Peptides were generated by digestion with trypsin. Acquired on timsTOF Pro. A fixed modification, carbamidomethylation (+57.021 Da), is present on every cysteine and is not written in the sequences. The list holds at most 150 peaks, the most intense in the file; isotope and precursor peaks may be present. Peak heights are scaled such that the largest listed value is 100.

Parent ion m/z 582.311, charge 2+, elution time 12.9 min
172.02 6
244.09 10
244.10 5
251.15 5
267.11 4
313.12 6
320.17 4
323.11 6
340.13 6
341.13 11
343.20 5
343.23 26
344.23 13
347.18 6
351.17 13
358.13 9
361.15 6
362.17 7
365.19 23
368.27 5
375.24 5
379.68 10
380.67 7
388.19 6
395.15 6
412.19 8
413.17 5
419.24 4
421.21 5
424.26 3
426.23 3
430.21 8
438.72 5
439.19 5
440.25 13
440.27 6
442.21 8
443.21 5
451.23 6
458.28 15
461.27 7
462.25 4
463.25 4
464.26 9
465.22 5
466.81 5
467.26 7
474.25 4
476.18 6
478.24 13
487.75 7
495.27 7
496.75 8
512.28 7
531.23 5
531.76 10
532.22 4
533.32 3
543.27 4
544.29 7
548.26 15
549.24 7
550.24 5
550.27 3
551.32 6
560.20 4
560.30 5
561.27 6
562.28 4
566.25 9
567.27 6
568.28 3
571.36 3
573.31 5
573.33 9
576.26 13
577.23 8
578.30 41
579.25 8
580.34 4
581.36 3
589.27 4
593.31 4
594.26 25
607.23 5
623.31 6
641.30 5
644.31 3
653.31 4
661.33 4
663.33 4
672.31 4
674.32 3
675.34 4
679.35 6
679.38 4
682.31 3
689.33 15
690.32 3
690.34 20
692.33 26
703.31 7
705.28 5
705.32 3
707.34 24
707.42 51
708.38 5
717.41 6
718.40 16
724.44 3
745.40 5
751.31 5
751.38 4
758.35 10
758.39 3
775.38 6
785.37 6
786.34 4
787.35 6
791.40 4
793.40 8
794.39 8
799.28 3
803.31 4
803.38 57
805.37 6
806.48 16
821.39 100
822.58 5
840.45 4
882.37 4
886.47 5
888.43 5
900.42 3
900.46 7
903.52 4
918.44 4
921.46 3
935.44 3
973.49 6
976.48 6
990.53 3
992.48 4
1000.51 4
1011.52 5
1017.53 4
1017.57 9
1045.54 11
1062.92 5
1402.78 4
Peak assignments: 343.23 is y3 +PVK | 707.42 is y6 +HLN | 806.48 is y7 +V | 244.10 is b2 +EN | 358.13 is b3 +N | 594.26 is b5 +VH | 707.34 is b6 +L | 821.39 is b7 +N | 918.44 is b8 +P | 440.25 is y4-NH3 | 1017.53 is y9-NH3 | 340.13 is b3-H2O | 439.19 is b4-H2O | 576.26 is b5-H2O | 577.23 is b5-NH3 | 689.33 is b6-H2O | 690.32 is b6-NH3 | 803.38 is b7-H2O | 900.42 is b8-H2O | 679.35 is a6 | 793.40 is a7 | 573.31 is precursor-H2O²⁺ | 365.19 is internal HLN | 424.26 is internal LNPV | 462.25 is internal HLNP | 464.26 is internal NVHL | 465.22 is internal NNVH | 794.39 is a7 13C
Plausible peptides:
1. ENNVHLNPVK [0.99]
Formula: C50H82N16O16; Calculated monoisotopic mass: 1162.6095 Da; Intensity explained: 37%; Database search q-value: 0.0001